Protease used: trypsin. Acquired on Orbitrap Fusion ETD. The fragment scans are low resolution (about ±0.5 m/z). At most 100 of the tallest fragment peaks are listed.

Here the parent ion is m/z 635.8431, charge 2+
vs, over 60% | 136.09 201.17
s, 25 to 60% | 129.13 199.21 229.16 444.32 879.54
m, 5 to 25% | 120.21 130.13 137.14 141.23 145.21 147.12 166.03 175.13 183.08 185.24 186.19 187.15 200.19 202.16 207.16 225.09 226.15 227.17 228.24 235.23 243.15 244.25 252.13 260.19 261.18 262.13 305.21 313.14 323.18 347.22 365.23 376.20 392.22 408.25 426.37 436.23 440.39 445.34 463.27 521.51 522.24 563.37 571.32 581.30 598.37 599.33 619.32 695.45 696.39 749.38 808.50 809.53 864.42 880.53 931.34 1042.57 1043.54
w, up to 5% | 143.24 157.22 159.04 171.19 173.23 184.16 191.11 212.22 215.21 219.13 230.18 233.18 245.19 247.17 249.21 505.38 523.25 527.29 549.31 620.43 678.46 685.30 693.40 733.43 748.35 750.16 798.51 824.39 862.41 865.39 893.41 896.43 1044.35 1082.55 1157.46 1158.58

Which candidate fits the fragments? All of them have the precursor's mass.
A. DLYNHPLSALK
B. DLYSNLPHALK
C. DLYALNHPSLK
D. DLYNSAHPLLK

C; DLYALNHPSLK. In terms of matched b and y ions, the counts are 8 for A, 9 for B, 14 for C and 9 for D.

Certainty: 99%
Ion assignments:
147.12 y1+
260.19 y2+
347.22 y3+
444.32 y4+
581.30 y5+
695.45 y6+
808.50 y7+
879.54 y8+
440.39 y8++
1042.57 y9+
229.16 b2+
392.22 b3+
463.27 b4+
129.13 y1-H2O+
426.37 y4-H2O+
563.37 y5-H2O+
678.46 y6-NH3+
201.17 a2+
136.09 immonium Y
445.34 y4+ isotope
696.39 y6+ isotope
809.53 y7+ isotope
880.53 y8+ isotope
1043.54 y9+ isotope